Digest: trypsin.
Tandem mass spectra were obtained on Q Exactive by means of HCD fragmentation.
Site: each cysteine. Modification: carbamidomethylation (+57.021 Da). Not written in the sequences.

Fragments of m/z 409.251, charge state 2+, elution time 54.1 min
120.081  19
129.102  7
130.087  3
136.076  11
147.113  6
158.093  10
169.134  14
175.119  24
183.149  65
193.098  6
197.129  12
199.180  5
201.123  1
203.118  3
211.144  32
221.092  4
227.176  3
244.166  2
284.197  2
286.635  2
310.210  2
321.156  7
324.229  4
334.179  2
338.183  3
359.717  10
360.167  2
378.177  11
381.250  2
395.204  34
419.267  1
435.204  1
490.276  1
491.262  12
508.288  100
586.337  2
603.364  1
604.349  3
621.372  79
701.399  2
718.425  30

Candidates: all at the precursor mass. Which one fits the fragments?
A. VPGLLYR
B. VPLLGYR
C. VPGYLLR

B - VPLLGYR. b and y ions with a match: 6 for A, 9 for B and 5 for C.

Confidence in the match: secure
Fragment assignments: 136.08 (imm. Y), 158.09 (y1-NH3), 169.13 (a2), 175.12 (y1), 183.15 (int. PL-CO), 193.10 (int. GY-CO), 197.13 (b2), 199.18 (int. LL-CO), 211.14 (int. PL), 221.09 (int. GY), 227.18 (int. LL), 284.20 (int. LLG), 310.21 (b3), 321.16 (y2-NH3), 324.23 (int. PLL), 334.18 (int. LGY), 338.18 (y2), 359.72 (y6 2+), 378.18 (y3-NH3), 381.25 (int. PLLG), 395.20 (y3), 490.28 (y4-H2O), 491.26 (y4-NH3), 508.29 (y4), 604.35 (y5-NH3), 621.37 (y5), 701.40 (y6-NH3), 718.43 (y6)